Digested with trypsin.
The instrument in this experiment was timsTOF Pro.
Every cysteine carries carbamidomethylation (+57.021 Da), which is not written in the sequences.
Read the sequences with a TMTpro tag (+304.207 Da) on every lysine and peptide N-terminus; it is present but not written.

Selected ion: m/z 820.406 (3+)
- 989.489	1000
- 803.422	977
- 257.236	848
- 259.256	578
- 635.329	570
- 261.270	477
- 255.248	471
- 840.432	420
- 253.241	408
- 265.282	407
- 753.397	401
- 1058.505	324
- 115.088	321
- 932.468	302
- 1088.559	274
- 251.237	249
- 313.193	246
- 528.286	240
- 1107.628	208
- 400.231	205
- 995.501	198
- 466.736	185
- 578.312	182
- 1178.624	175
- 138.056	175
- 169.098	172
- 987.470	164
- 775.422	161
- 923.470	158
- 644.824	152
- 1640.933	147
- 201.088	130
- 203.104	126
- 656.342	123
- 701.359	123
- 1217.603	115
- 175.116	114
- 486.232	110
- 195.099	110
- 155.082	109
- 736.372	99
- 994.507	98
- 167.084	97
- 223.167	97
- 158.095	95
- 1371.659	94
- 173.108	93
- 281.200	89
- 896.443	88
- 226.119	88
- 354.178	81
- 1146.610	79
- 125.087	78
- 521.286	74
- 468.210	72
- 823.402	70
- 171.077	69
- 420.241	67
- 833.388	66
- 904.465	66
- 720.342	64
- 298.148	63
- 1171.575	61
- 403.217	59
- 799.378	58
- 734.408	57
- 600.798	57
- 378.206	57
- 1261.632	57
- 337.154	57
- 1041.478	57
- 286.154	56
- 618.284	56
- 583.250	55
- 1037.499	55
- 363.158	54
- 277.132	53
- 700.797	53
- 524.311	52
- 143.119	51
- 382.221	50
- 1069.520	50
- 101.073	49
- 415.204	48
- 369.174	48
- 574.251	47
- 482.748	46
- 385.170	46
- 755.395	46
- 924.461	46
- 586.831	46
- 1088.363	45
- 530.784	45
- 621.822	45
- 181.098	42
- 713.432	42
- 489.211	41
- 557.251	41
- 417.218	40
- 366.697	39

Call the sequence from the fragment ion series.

A precursor at m/z 820.406 with charge 3+ means a neutral mass of 2458.196 Da.

Reading the y ions from the C-terminus, with water plus a proton (19.018) as the start:
y1 175.116: +156.098 = R
y3 400.231: +225.115 = possibly P + Q
y4 528.286: +128.055 = Q
y5 656.342: +128.056 = Q
y6 753.397: +97.055 = P
y7 840.432: +87.035 = S
y8 987.470: +147.038 = M(+15.99)
y9 1058.505: +71.035 = A
y10 1171.575: +113.070 = L/I
y12 1371.659: +200.084 = possibly A + E
Mass difference, last y ion to MH+: 1087.54 = unidentified residues

b-ion series, N-terminus onward, starting at 1.007 (a proton):
b1 420.241: +419.234 = D with the terminal +304.21
b2 521.286: +101.045 = T
b3 578.312: +57.026 = G
b4 635.329: +57.017 = G
b6 803.422: +168.093 = possibly A + P
b7 932.468: +129.046 = E
b8 989.489: +57.021 = G
b9 1088.559: +99.070 = V
b10 1217.603: +129.044 = E

Between the cleavages of b 1217.603 and y 1171.575, by the precursor mass: 71.03 = A

Reading, N- to C-terminus: DTGG<168.093>EGVEALAM[Oxidation]SPQQ<225.115>R (unresolved stretches are given as masses). Read L as L or I.

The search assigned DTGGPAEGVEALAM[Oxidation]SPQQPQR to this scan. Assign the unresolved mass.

168.093 Da is PA, whose residues add up to 168.090.
225.115 Da is PQ, whose residues add up to 225.111.
Calculated mass 2458.208 Da; observed 2458.196 Da.

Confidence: near certain
Peak assignments: 158.095: y1-NH3; 175.116: y1; 226.119: int GPA; 286.154: y2-NH3; 354.178: int PQQ; 382.221: y3-H2O; 400.231: y3; 420.241: b1; 521.286: b2; 528.286: y4; 578.312: b3; 621.822: y11++; 635.329: b4; 656.342: y5; 736.372: y6-NH3; 753.397: y6; 775.422: a6; 803.422: b6; 823.402: y7-NH3; 840.432: y7; 904.465: a7; 923.470: y8-CH4SO; 932.468: b7; 987.470: y8; 989.489: b8; 994.507: y9-CH4SO; 1041.478: y9-NH3; 1058.505: y9; 1088.559: b9; 1171.575: y10; 1178.624: y11-CH4SO; 1217.603: b10; 1371.659: y12